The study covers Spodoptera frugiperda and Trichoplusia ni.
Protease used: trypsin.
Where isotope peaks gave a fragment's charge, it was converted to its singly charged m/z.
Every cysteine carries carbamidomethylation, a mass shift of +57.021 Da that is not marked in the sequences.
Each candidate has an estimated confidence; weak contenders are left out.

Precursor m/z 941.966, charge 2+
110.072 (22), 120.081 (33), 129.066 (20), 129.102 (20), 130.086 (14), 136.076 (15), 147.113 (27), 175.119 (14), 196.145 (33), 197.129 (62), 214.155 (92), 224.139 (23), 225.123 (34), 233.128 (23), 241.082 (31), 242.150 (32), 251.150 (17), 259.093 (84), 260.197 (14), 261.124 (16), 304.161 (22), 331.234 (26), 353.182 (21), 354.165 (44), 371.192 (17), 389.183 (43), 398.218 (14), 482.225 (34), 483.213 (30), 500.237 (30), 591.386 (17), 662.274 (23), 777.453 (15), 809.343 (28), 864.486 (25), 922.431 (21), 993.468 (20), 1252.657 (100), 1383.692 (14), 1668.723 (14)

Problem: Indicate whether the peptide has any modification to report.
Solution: No, nothing to report.

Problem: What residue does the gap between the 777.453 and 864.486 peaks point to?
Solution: Gap: 87.033 | Match: serine (S) | Residue mass: 87.032

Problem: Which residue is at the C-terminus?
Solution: Lysine, written K.

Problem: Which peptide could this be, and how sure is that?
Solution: QIEEMPYQSGEFIALK
Certainty: confident

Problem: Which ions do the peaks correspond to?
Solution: imm. F = 120.081 | y1-H2O = 129.102 | y1-NH3 = 130.086 | imm. Y = 136.076 | y1 = 147.113 | a2 = 214.155 | b2-H2O = 224.139 | b2-NH3 = 225.123 | internal-PY-CO = 233.128 | internal-EE-H2O = 241.082 | b2 = 242.150 | internal-EE = 259.093 | y2 = 260.197 | internal-PY = 261.124 | y3 = 331.234 | b3-H2O = 353.182 | b3-NH3 = 354.165 | b3 = 371.192 | internal-PYQ = 389.183 | b4-H2O = 482.225 | b4-NH3 = 483.213 | b4 = 500.237 | y5 = 591.386 | internal-PYQSGE = 662.274 | y7 = 777.453 | y8 = 864.486 | y11 = 1252.657 | y12 = 1383.692

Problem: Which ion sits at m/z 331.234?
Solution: m/z 331.234 is y3: the last 3 residues (ALK), charge 1+.

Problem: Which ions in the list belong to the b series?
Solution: b2, b3 and b4.

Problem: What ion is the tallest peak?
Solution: For m/z 1252.657, the assignment is y11: the last 11 residues (PYQSGEFIALK), charge 1+.

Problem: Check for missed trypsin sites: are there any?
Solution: None were missed.